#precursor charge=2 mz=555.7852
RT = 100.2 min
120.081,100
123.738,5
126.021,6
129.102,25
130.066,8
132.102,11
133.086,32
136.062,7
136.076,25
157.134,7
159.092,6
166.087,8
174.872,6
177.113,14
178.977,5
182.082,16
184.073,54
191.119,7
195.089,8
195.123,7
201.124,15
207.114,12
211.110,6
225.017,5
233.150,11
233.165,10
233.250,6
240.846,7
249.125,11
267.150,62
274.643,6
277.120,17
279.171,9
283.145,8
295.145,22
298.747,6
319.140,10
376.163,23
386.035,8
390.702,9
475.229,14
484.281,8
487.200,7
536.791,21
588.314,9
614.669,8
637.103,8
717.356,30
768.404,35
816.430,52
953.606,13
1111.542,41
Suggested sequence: FFVEIVGHY
Conf.: possible
Alternatives: FFVELVGHY (possible)
The sequence fits with Ile and with Leu.
Peak annotations, taking the likeliest candidate: 120.081 immonium F, 267.150 a2, 816.430 y7, 717.356 y6, 136.076 immonium Y, 376.163 y3, 295.145 b2, 182.082 y1, 475.229 y4, 319.140 y2, 588.314 y5, 195.089 int(GH)

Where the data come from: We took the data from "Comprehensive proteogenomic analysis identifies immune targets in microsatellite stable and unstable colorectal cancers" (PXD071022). The origin of the sample is Homo sapiens. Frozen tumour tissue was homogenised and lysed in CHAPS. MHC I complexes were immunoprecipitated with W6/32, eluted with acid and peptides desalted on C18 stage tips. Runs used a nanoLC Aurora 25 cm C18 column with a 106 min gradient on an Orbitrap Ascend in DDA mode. Experimental condition: material: primary tumor tissue (colon); clinical group: gastrointestinal stromal tumor; extract: HLA class I peptides (W6/32 immunoprecipitation). Measurement was carried out with no protease digestion. Tandem mass spectra were obtained on Orbitrap Ascend.